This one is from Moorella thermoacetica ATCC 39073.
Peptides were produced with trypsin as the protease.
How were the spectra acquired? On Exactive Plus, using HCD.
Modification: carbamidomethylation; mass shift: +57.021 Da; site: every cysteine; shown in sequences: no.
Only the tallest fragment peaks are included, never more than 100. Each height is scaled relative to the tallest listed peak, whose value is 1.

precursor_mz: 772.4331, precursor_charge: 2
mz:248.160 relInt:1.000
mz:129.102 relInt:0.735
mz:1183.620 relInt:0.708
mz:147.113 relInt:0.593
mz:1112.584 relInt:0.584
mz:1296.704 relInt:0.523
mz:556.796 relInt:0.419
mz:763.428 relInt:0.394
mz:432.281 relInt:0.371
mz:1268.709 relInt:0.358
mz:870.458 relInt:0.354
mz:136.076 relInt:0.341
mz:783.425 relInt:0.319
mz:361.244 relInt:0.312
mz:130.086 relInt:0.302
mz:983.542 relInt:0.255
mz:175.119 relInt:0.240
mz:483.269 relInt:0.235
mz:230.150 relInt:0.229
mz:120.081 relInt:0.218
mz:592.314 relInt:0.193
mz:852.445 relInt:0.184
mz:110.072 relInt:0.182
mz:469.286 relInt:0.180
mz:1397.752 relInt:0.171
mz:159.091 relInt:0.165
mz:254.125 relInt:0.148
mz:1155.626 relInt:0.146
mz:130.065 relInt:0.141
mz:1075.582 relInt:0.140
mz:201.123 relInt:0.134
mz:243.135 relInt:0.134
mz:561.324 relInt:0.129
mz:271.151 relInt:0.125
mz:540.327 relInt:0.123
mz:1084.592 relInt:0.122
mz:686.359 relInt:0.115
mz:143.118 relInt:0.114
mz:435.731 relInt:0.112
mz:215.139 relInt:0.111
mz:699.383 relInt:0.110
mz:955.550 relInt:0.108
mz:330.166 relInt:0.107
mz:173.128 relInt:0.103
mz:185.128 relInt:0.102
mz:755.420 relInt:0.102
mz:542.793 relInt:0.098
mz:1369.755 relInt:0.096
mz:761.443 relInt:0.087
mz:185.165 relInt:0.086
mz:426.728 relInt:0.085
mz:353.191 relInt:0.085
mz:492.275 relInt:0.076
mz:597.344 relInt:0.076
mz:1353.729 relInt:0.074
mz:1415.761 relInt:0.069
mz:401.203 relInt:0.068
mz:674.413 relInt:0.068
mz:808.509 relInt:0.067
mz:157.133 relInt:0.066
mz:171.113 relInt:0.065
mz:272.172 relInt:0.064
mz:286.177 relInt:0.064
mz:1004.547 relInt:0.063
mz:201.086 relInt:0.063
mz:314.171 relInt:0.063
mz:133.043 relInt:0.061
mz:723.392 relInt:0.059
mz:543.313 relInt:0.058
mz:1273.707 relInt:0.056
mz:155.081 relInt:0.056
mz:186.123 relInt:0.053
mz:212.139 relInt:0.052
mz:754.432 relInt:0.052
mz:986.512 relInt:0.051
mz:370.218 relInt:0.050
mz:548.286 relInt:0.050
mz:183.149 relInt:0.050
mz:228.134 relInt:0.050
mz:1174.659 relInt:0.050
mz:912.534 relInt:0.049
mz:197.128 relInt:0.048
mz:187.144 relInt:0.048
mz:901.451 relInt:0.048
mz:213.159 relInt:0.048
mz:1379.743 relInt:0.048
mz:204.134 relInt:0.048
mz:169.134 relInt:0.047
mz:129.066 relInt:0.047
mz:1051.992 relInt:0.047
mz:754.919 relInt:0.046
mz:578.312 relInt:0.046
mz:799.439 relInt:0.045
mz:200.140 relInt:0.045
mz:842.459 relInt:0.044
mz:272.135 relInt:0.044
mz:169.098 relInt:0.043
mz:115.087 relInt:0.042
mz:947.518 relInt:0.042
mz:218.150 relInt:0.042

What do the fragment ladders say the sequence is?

Charge 2+ and m/z 772.4331 put the neutral mass of the precursor at 1542.852 Da.

y ladder, read from the C-terminal end, beginning with water plus a proton (19.018):
y1 147.113: +128.095 = K
y2 248.160: +101.047 = T
y3 361.244: +113.084 = L/I
y4 432.281: +71.037 = A
y5 561.324: +129.043 = E
y6 674.413: +113.089 = L/I
y7 761.443: +87.030 = S
y8 947.518: +186.075 = W
y9 1004.547: +57.029 = G
y10 1075.582: +71.035 = A
y12 1273.707: +198.125 = tentatively V + V
Delta mass, final y ion to intact peptide (MH+): 270.15 = maybe N + R; order not shown

b ions read from the N-terminal end; the starting point is a proton (1.007):
b2 271.151: +270.144 = maybe N + R; order not shown
b3 370.218: +99.067 = V
b4 469.286: +99.068 = V
b5 540.327: +71.041 = A
b6 597.344: +57.017 = G
b7 783.425: +186.081 = W
b8 870.458: +87.033 = S
b9 983.542: +113.084 = L/I
b10 1112.584: +129.042 = E
b11 1183.620: +71.036 = A
b12 1296.704: +113.084 = L/I
b13 1397.752: +101.048 = T
Gap from the last b ion to MH+ - H2O: 128.10 = K

These steps get as far as [gap 270.144]VVAGWSLEALTK, leaving the gaps open. L stands for leucine or isoleucine, which have the same mass.

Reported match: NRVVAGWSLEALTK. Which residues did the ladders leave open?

NR weighs 270.144, for the gap of 270.144.
Calculated mass 1542.852 Da; observed 1542.852 Da.

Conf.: 99%
Ions assigned:
- 129.066: internal AG
- 129.102: y1-H2O
- 130.086: y1-NH3
- 143.118: internal VA-CO
- 147.113: y1
- 157.133: internal AL-CO
- 159.091: immonium W
- 171.113: internal VA
- 173.128: internal SL-CO
- 185.128: internal AL
- 187.144: internal LT-CO
- 197.128: internal LT-H2O
- 201.086: internal EA
- 201.123: internal SL
- 215.139: internal LT
- 228.134: internal VAG
- 230.150: y2-H2O
- 243.135: internal LE
- 248.160: y2
- 254.125: b2-NH3
- 271.151: b2
- 286.177: internal ALT
- 314.171: internal LEA
- 330.166: internal SLE
- 353.191: b3-NH3
- 361.244: y3
- 370.218: b3
- 401.203: internal SLEA
- 426.728: b8-H2O 2+
- 432.281: y4
- 435.731: b8 2+
- 469.286: b4
- 483.269: b9-H2O 2+
- 492.275: b9 2+
- 540.327: b5
- 543.313: y5-H2O
- 548.286: b10-NH3 2+
- 556.796: b10 2+
- 561.324: y5
- 592.314: b11 2+
- 597.344: b6
- 674.413: y6
- 699.383: b13 2+
- 761.443: y7
- 763.428: parent-H2O 2+
- 783.425: b7
- 842.459: a8
- 852.445: b8-H2O
- 870.458: b8
- 947.518: y8
- 955.550: a9
- 983.542: b9
- 1004.547: y9
- 1075.582: y10
- 1084.592: a10
- 1112.584: b10
- 1155.626: a11
- 1183.620: b11
- 1268.709: a12
- 1273.707: y12
- 1296.704: b12
- 1369.755: a13
- 1379.743: b13-H2O
- 1397.752: b13